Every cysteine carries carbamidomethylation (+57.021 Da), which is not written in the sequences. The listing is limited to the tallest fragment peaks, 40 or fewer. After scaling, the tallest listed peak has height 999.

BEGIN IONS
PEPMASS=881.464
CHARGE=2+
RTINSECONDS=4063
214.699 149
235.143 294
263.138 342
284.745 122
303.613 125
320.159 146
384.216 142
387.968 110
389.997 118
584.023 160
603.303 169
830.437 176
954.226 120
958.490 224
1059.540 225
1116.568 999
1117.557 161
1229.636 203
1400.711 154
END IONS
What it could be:
#1 VYVGNLGTGAGK(ac)GELER, probability 99%
Mods: acetylation on K12
Molecular formula: C76H124N22O26
Protein match: Serine/arginine-rich splicing factor 7 (SRSF7, Q16629)
Protein's organism: Homo sapiens
Observed mass: 1760.913 Da
Residues the ladder does not order: V1-Y2, G4-N5, G9-A10, G11-K12, G13-R17
Matched peaks: {"603.303": "y5", "830.437": "y7", "958.490": "y9", "1059.540": "y10", "1116.568": "y11", "1229.636": "y12", "1400.711": "y14", "263.138": "b2", "235.143": "a2", "320.159": "int. YVG"}

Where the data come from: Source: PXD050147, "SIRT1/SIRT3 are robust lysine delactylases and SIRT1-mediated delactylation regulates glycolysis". Organism of origin: Homo sapiens. Experimental condition: strain: HepG2; material: cells; health: hepatoblastoma; genotype: wild type; extract: lysine acetylation peptide enrichment (pan anti-Kac). Proteins were subjected to digestion with trypsin. Peptides were fragmented with HCD and the spectra were recorded on Q Exactive HF.